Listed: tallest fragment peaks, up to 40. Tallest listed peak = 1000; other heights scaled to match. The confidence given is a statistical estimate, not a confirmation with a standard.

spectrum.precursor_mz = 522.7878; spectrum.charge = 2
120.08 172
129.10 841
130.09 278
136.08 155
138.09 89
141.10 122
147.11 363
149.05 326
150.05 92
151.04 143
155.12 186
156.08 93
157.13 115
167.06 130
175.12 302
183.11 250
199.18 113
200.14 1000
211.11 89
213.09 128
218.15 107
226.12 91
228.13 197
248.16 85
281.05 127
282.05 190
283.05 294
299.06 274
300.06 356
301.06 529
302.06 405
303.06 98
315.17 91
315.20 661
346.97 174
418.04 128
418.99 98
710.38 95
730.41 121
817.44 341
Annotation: 147.11 -> y1 +K | 218.15 -> y2 +A | 315.20 -> y3 +P | 730.41 -> y7 | 817.44 -> y8 +S | 228.13 -> b2 +NL | 315.17 -> b3 +S | 129.10 -> y1-H2O | 130.09 -> y1-NH3 | 211.11 -> b2-NH3 | 200.14 -> a2
Candidate sequences:
* NLSTSQVPAK (confidence 99%)
Chemical formula: C44H77N13O16
Theoretical neutral mass: 1043.5611 Da
Precursor mass error: -0.1 ppm
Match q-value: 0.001
From protein: Carnitine O-acetyltransferase (Crat, P47934)
Cleavage: one end was not made by the enzyme
Residues the ladder does not order: N1-L2, T4-V7

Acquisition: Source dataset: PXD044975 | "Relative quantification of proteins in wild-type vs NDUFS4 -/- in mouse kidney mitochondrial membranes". Species of origin: Mus musculus. Conditions of this sample: material: kidney mitochondrial membranes; genotype: wild type; health: healthy; time: age 4-5 weeks. Digestion protease: trypsin. Which instrument and fragmentation? Q Exactive HF and HCD.